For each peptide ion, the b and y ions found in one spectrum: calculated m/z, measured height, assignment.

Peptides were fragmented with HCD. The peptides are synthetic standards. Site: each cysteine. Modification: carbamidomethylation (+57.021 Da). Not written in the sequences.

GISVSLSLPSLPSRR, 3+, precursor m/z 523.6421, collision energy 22
171.113,15% <b2>
258.145,7% <b3>
357.213,2% <b4>
358.214,1% <y6++>
406.741,3% <y7++>
444.245,1% <b5>
463.283,3% <y8++>
506.799,17% <y9++>
515.305,1% <y4>
557.329,1% <b6>
563.341,15% <y10++>
606.857,77% <y11++>
644.361,1% <b7>
656.391,18% <y12++>
699.907,100% <y13++>
812.474,1% <y7>

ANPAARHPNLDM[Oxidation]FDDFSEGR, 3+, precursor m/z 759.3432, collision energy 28
175.119,2% <y1>
186.087,39% <b2>
232.140,14% <y2>
354.177,3% <b4>
359.691,2% <b7++>
448.215,9% <y4>
465.239,12% <b9++>
521.781,14% <b10++>
579.294,21% <b11++>
581.315,11% <b6>
595.283,27% <y5>
652.812,13% <b12++>
710.310,25% <y6>
718.374,38% <b7>
726.346,9% <b13++>
779.828,56% <y13++>
783.860,6% <b14++>
825.337,23% <y7>
841.373,9% <b15++>
848.357,7% <y14++>
926.408,9% <y15++>
961.926,27% <y16++>
972.406,19% <y8>
997.445,21% <y17++>
1022.945,3% <b18++>
1045.971,100% <y18++>
1119.441,13% <y9>
1234.468,12% <y10>

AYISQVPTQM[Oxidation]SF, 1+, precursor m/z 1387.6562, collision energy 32
235.108,23% <b2>
253.118,8% <y2>
348.192,13% <b3>
400.154,14% <y3>
435.224,7% <b4>
528.212,11% <y4>
563.282,10% <b5>
629.260,8% <y5>
726.313,100% <y6>
825.381,10% <y7>

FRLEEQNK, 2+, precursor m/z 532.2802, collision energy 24
147.113,91% <y1>
261.156,86% <y2>
304.177,36% <b2>
338.177,4% <b5++>
389.214,37% <y3>
402.206,12% <b6++>
417.261,11% <b3>
458.746,8% <y7++>
459.227,16% <b7++>
518.257,42% <y4>
546.303,82% <b4>
647.299,7% <y5>
675.346,94% <b5>
760.384,26% <y6>
803.405,100% <b6>
917.448,81% <b7>

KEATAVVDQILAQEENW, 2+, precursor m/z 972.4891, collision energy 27
205.097,22% <y1>
258.145,5% <b2>
319.140,79% <y2>
329.182,10% <b3>
430.230,8% <b4>
448.183,20% <y3>
471.748,4% <b9++>
501.267,23% <b5>
528.290,11% <b10++>
577.225,22% <y4>
584.832,9% <b11++>
600.335,79% <b6>
620.351,9% <b12++>
684.380,14% <b13++>
699.404,88% <b7>
705.284,37% <y5>
748.901,28% <b14++>
776.321,31% <y6>
813.423,12% <b15++>
814.430,34% <b8>
870.444,10% <b16++>
889.405,31% <y7>
942.489,35% <b9>
1002.489,9% <y8>
1055.573,100% <b10>
1130.548,4% <y9>
1168.657,81% <b11>
1239.694,51% <b12>
1245.575,3% <y10>
1367.753,22% <b13>
1496.796,7% <b14>
1625.838,5% <b15>

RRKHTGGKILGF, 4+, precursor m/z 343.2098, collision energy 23
166.086,100% <y1>
221.156,1% <b3++>
223.108,42% <y2>
227.142,7% <b5+++>
246.149,7% <b6+++>
265.156,3% <b7+++>
289.685,17% <b4++>
307.854,7% <b8+++>
340.209,10% <b5++>
345.549,18% <b9+++>
346.211,3% <y7++>
368.720,2% <b6++>
383.244,32% <b10+++>
396.734,8% <y8++>
397.231,7% <b7++>
402.251,62% <b11+++>
461.278,55% <b8++>
517.820,31% <b9++>
577.371,2% <y5>
634.392,9% <y6>
691.414,14% <y7>

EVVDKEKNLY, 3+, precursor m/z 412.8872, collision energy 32
182.081,100% <y1>
229.118,5% <b2>
295.165,11% <y2>
333.676,1% <y5++>
397.724,15% <y6++>
409.208,2% <y3>
414.727,5% <b7++>
455.237,27% <y7++>
504.772,17% <y8++>
537.303,12% <y4>
554.306,3% <y9++>
571.309,2% <b5>
666.346,14% <y5>
794.441,8% <y6>
828.446,5% <b7>
909.468,10% <y7>

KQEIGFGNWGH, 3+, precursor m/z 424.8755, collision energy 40
156.077,100% <y1>
213.098,43% <y2>
257.161,6% <b2>
386.203,17% <b3>
399.178,12% <y3>
499.287,2% <b4>
513.220,4% <y4>
556.309,13% <b5>
570.242,13% <y5>
717.310,1% <y6>

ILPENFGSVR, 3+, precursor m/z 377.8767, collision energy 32
175.119,89% <y1>
227.175,29% <b2>
274.187,8% <y2>
361.219,7% <y3>
418.241,100% <y4>
453.227,13% <y8++>
565.309,28% <y5>
567.314,4% <b5>
679.352,52% <y6>
808.395,32% <y7>

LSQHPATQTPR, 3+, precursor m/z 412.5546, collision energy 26
175.119,9% <y1>
201.123,9% <b2>
233.624,4% <b4++>
272.172,4% <y2>
317.669,3% <b6++>
373.219,9% <y3>
385.711,15% <y7++>
454.241,21% <y8++>
466.241,13% <b4>
501.278,7% <y4>
518.270,9% <y9++>
561.786,100% <y10++>
602.326,10% <y5>
673.363,5% <y6>
770.416,46% <y7>
907.474,5% <y8>